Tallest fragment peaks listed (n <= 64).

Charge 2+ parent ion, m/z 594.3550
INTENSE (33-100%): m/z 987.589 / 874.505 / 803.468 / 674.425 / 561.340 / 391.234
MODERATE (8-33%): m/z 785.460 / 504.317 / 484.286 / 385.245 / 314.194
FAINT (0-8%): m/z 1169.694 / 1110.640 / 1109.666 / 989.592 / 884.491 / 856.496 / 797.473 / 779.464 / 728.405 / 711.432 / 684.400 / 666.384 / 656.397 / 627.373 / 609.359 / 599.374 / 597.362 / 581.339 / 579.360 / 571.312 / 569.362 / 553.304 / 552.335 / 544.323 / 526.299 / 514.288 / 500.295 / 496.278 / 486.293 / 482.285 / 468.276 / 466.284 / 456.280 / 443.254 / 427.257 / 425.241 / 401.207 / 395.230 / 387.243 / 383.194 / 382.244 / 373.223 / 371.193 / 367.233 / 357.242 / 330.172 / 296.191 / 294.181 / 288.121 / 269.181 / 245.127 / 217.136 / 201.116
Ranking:
1. SLLAELGLPFK	0.99
PTMs: none | Theoretical neutral mass: 1186.6962 Da | Intensity explained: 82% | Bonds covered: 8 of 10 | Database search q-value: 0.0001 | Residues the ladder does not order: S1-L2, F10-K11
Peaks accounted for: int(PF-CO) = 217.136 | int(PF) = 245.127 | y2 = 294.181 | b4-H2O = 367.233 | int(AELG) = 371.193 | y3-H2O = 373.223 | b4 = 385.245 | y3 = 391.234 | int(LLAE) = 427.257 | a5 = 486.293 | b5-H2O = 496.278 | y4 = 504.317 | b5 = 514.288 | y5 = 561.340 | a6 = 599.374 | b6-H2O = 609.359 | b6 = 627.373 | a7 = 656.397 | b7-H2O = 666.384 | y6 = 674.425 | b7 = 684.400 | b8-H2O = 779.464 | y7-H2O = 785.460 | b8 = 797.473 | y7 = 803.468 | y8-H2O = 856.496 | y8 = 874.505 | y9 = 987.589

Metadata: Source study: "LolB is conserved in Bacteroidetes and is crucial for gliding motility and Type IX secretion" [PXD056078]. Organism(s): Flavobacterium johnsoniae. The peptides come from proteins digested with trypsin. Acquired on timsTOF Pro.